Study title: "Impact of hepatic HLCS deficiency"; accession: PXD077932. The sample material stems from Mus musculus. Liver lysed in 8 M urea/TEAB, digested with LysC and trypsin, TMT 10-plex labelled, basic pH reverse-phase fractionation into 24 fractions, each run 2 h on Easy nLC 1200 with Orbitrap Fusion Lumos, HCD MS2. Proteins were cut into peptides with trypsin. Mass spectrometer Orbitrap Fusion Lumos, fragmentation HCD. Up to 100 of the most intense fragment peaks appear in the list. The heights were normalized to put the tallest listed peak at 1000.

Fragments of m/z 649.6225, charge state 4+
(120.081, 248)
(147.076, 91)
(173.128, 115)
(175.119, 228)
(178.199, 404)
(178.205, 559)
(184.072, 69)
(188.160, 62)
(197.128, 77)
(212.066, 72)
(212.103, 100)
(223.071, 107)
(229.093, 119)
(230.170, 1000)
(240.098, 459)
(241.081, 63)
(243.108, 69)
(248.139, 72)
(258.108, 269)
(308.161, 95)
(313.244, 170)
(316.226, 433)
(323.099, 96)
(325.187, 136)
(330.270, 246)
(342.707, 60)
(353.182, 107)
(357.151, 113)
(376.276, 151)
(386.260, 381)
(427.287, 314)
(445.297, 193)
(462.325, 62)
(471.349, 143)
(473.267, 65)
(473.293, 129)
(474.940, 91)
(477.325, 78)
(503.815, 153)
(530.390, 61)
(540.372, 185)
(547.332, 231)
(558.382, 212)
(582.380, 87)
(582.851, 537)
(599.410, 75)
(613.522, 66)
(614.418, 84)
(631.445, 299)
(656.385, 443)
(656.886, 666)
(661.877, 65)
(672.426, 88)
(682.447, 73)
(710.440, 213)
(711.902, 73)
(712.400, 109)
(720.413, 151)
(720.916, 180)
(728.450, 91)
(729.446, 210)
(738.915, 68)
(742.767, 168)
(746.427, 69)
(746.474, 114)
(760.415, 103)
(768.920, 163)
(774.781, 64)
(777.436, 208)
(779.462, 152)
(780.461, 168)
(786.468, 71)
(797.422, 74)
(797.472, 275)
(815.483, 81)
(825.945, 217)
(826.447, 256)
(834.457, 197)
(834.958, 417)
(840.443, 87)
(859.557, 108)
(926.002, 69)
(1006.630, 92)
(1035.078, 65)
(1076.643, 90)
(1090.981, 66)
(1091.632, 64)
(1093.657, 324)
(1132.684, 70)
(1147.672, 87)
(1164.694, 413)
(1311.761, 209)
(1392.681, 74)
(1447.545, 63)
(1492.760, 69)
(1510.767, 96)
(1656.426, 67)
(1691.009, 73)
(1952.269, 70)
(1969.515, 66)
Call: EQIK(tmt)SLNNQFASFIDK(tmt)VR - confident, 99%
Formula: C111[13C]8H193N29[15N]2O33
Protein: Keratin, type II cytoskeletal 1 (KRT1, P04264)
Organism: Homo sapiens
Ions assigned:
ion	m/z
y1	175.12
y3	631.45
y3(2+)	316.23
y4	746.47
y5	859.56
y6	1006.63
y6(2+)	503.82
y7	1093.66
y7(2+)	547.33
y8	1164.69
y8(2+)	582.85
y9	1311.76
y9(2+)	656.39
y10(2+)	720.41
y11(2+)	777.44
y12(2+)	834.46
b2	258.11
b4	728.45
b5	815.48
y3-NH3	614.42
y4-NH3	729.45
y8-NH3	1147.67
y10-NH3(2+)	711.90
y11-NH3(2+)	768.92
y12-NH3(2+)	825.95
y14-NH3(2+)	926.00
b2-H2O	240.10
b2-NH3	241.08
b3-H2O	353.18
b4-H2O	710.44
b5-H2O	797.47
int. NN	229.09
int. NQ	243.11
int. NNQ	357.15
int. K(tmt)S-H2O	427.29
int. K(tmt)S	445.30
int. IK(tmt)	471.35
int. DK(tmt)	473.29
int. IK(tmt)S-H2O	540.37
int. IK(tmt)S	558.38
int. QIK(tmt)	599.41
int. K(tmt)SLN	672.43
imm. F	120.08
cleaved tag	230.17
y9(2+) M+1	656.89
y10-NH3(2+) M+1	712.40
y10(2+) M+1	720.92
y12-NH3(2+) M+1	826.45